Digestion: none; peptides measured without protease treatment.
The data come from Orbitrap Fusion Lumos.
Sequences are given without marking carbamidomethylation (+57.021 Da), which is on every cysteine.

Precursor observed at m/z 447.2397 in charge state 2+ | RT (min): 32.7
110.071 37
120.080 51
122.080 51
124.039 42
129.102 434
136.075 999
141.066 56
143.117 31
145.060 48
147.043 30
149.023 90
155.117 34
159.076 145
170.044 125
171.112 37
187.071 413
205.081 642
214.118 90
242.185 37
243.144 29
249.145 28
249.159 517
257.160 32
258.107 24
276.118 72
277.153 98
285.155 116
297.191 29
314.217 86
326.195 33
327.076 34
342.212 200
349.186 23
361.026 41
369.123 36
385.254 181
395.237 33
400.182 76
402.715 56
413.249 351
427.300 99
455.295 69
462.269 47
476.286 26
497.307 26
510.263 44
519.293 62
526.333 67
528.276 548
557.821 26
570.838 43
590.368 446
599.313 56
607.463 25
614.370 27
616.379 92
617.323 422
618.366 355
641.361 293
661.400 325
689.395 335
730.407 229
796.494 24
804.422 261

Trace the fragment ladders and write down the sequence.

Precursor m/z 447.2397 at 2+ works out to 892.465 Da neutral mass.

We read the y series from the C-terminus, starting from water plus a proton (19.018):
y 205.081: +186.063 = a mass that would fit W, or A + D, or E + G
y 276.118: +71.037 = A
y 617.323: +341.205 = a gap of unknown composition
y 730.407: +113.084 = L/I
The last y ion falls 163.07 short of MH+, which corresponds to Y

b ladder as read from the N-terminus, with a proton (1.007) as the base:
b2 277.153: +276.146 = a mass that would fit L/I + Y
b4 462.269: +185.116 = a mass that would fit G + K
b5 519.293: +57.024 = G
b7 689.395: +170.102 = a mass that would fit A + V, or G + L/I
b8 804.422: +115.027 = D
Remainder from the last b ion to MH+ minus water: 71.04 = A

Across the two ladders, b 519.293 to the complement of y 276.118: 99.07 = V

Sequence with mass gaps: YL(185.116 Da)GVADA. L stands for leucine or isoleucine, which have the same mass.

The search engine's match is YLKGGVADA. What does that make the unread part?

- KG: calculated 185.116, observed 185.116
Total: 892.465 Da calculated, 892.465 Da from the precursor.

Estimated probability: 99%
Labelled peaks: y2 205.08, y3 276.12, y7 617.32, y8 730.41, b2 277.15, b4 462.27, b5 519.29, b7 689.40, b8 804.42, b8^2+ 402.72, y2-H2O 187.07, y3-H2O 258.11, y7-H2O 599.31, a2 249.16, a7 661.40, int VA-CO 143.12, int VA 171.11, int GGV 214.12, int LK 242.19, int KGG 243.14, int GGVA 285.16, int KGGV 342.21, imm. Y 136.08